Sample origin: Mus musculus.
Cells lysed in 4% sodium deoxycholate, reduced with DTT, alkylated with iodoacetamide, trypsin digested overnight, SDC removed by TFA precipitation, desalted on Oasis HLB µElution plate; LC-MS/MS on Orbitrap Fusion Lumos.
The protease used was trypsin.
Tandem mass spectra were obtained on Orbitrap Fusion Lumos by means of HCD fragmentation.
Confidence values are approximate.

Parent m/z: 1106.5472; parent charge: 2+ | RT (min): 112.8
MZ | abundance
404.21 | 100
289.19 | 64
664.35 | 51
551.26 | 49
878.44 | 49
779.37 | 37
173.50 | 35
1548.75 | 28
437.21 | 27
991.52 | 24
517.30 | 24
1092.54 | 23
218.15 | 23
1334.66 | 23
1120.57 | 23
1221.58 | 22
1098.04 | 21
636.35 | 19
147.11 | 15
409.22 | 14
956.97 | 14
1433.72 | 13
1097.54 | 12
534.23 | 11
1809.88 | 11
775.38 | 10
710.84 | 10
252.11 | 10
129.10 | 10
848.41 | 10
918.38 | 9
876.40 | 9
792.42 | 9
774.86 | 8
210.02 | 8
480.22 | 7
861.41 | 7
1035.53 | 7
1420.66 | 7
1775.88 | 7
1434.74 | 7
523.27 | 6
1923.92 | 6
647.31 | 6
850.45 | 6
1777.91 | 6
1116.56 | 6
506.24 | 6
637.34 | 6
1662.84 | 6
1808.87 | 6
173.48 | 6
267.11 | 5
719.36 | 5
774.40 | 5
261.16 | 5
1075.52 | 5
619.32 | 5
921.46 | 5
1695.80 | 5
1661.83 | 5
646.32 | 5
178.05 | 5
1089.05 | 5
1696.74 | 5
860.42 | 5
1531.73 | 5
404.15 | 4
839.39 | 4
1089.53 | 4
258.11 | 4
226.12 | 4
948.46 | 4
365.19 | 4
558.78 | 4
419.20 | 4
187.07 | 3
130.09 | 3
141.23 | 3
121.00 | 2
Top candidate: LGEHNIDVLEGNEQFIN(+0.98)AAK [firm, 99%]
Modified residues: deamidation on N17
Elemental formula: C96H150N26O34
Monoisotopic mass: 2211.0808 Da
Precursor mass error: -0.4 ppm
Matched intensity: 85%
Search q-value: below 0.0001
Protein match: Trypsin (P00761)
Protein's organism: Sus scrofa
Precursor neutral mass: 2211.080 Da
Residues the ladder does not order: L1-E3, G11-N12
Matched peaks:
404.21 → y4
289.19 → y3
664.35 → b6
551.26 → b5
878.44 → b8
779.37 → b7
1548.75 → b14
437.21 → b4
991.52 → b9
517.30 → y5
1092.54 → y10
218.15 → y2
1334.66 → y12
1120.57 → b10
1221.58 → y11
1098.04 → precursor-NH3++
636.35 → a6
147.11 → y1
409.22 → a4
956.97 → y17++
1433.72 → y13
1097.54 → precursor-H2O++
534.23 → b5-NH3
1809.88 → b16 13C
775.38 → y7-NH3
710.84 → b13++
252.11 → internal HN
129.10 → y1-H2O
848.41 → b15++
792.42 → y7
774.86 → b14++
480.22 → internal HNID
861.41 → b8-NH3
1420.66 → b13
1775.88 → y16
523.27 → a5
1923.92 → b17
647.31 → b6-NH3
850.45 → a8
1662.84 → y15 13C
1808.87 → b16
261.16 → internal FI
1075.52 → y10-NH3
921.46 → y8
1695.80 → b15
1661.83 → y15
646.32 → b12++
860.42 → b8-H2O
1531.73 → y14-NH3
839.39 → b15-H2O++
258.11 → internal EQ
948.46 → y17-NH3++
365.19 → internal HNI
419.20 → b4-H2O
187.07 → internal GE
130.09 → y1-NH3